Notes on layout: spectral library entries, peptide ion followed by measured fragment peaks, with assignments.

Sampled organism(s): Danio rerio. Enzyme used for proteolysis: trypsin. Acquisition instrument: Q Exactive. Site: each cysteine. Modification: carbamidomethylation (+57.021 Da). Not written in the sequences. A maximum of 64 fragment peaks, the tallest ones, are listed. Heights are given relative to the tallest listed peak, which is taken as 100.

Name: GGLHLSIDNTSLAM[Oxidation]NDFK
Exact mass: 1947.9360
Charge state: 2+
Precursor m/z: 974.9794
136.075; 28
147.112; 23 (y1)
152.057; 11
175.119; 15
213.032; 17
217.220; 13
217.240; 14
223.154; 16 (internal LH-CO)
229.118; 11 (internal ID)
244.164; 10
251.102; 10
251.150; 34 (internal LH)
294.180; 40 (y2)
308.089; 12
320.171; 11
337.197; 57 (a4)
365.191; 100 (b4)
409.207; 13 (y3)
450.282; 48 (a5)
478.276; 67 (b5)
523.246; 15 (y4)
537.314; 13 (a6)
547.297; 21 (b6-H2O)
565.308; 37 (b6)
606.290; 13 (y5-CH4SO)
660.382; 15 (b7-H2O)
670.292; 19 (y5)
676.388; 17
677.320; 16 (y6-CH4SO)
740.384; 19
741.327; 21 (y6)
790.391; 12
791.460; 13
793.420; 12 (b8)
832.910; 11
854.407; 12 (y7)
907.465; 11 (b9)
934.476; 11
941.431; 16 (y8)
942.977; 23 (precursor-CH4SO 2+)
943.478; 31 (precursor-CH4SO 2+ isotope)
943.951; 13
1047.561; 15
1077.519; 12 (b11-H2O)
1079.507; 11
1080.539; 12
1092.531; 17 (y10-CH4SO)
1095.538; 10 (b11)
1156.533; 11 (y10)
1157.543; 12 (y10 isotope)
1191.580; 10 (b12-NH3)
1207.564; 24 (y11-CH4SO)
1208.596; 18
1209.615; 13
1271.560; 16 (y11)
1275.604; 13
1279.654; 10 (b13)
1280.653; 11 (b13 isotope)
1292.571; 12
1320.636; 20 (y12-CH4SO)
1407.679; 37 (y13-CH4SO)
1471.672; 32 (y13)
1520.758; 15 (y14-CH4SO)
1584.753; 15 (y14)
Confidence in the match: 99%

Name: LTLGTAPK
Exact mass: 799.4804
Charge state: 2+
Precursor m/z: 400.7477
68.832; 9
68.836; 4
70.066; 9 (imm(P))
72.081; 17
74.061; 8 (imm(T))
84.045; 3
84.081; 14 (imm(K-NH3))
86.097; 100 (imm(L/I))
87.056; 4
88.040; 10
101.108; 2 (imm(K))
102.055; 2
102.092; 9
110.072; 11
120.081; 4
123.117; 4
125.107; 3
129.102; 24 (y1-H2O)
130.086; 13 (y1-NH3)
136.075; 7
141.102; 3
142.123; 11
143.118; 6 (internal LG-CO)
147.113; 22 (y1)
152.107; 5
155.118; 4
166.061; 3
169.133; 4
171.113; 4 (internal LG)
173.128; 3
175.119; 7
183.113; 7
185.165; 2
187.144; 23 (a2)
197.128; 6 (b2-H2O)
200.141; 26
201.124; 6
202.107; 12
215.139; 10 (b2)
225.098; 3
226.120; 3
226.155; 5 (y2-H2O)
228.135; 5 (y5-H2O 2+)
244.127; 2
244.165; 30 (y2)
261.156; 9
315.203; 6 (y3)
325.187; 2
344.694; 2
348.933; 3
374.239; 8
384.218; 3
384.710; 2
416.255; 3
440.298; 4
444.294; 3
473.265; 9
474.275; 2
523.336; 4
541.347; 6
574.355; 6
586.354; 14 (y6)
626.436; 3
687.398; 5 (y7)
Confidence in the match: 99%